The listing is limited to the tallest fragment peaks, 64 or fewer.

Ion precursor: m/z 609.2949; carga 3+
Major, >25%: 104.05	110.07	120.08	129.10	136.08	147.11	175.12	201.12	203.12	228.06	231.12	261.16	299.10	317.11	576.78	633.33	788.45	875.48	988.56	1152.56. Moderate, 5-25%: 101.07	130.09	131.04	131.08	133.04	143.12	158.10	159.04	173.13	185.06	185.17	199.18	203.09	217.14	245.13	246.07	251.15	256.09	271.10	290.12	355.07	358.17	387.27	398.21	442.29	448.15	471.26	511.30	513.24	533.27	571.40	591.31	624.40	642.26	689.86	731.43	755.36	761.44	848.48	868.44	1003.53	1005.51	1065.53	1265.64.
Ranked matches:
- [+43.0058]-DSAMLLSGC[+57.0215]SHLLHNK 99%
Modifications: carbamylation on the N-terminus and carbamidomethylation on C9
Calculated monoisotopic mass: 1824.8611 Da
Explained intensity: 43%
Protein: UDP-glucuronosyltransferase 1A1 (UGT1A1, P22309)
Position in protein: 119-134
Protein's organism: Homo sapiens
Neutral mass: 1824.863 Da
Stretches of unproven order: G8-C9, H11-L12
Peak labels: 104.05 immonium M, 110.07 immonium H, 129.10 y1-H2O, 130.09 y1-NH3, 131.04 a1, 131.08 y2++, 133.04 immonium C(cam), 147.11 y1, 159.04 b1, 228.06 b2-H2O, 246.07 b2, 261.16 y2, 290.12 internal-SAM, 299.10 b3-H2O, 317.11 b3, 398.21 y3, 448.15 b4, 511.30 y4, 533.27 y9++, 576.78 y10++, 633.33 y11++, 689.86 y12++, 761.44 y6, 848.48 y7, 1065.53 y9, 1152.56 y10, 1265.64 y11

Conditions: Material from Homo sapiens was analysed. The sample: material: liver tissue; method: LC-MS/MS, Q Exactive HF. Peptides were produced with trypsin as the protease. Fragmented using HCD.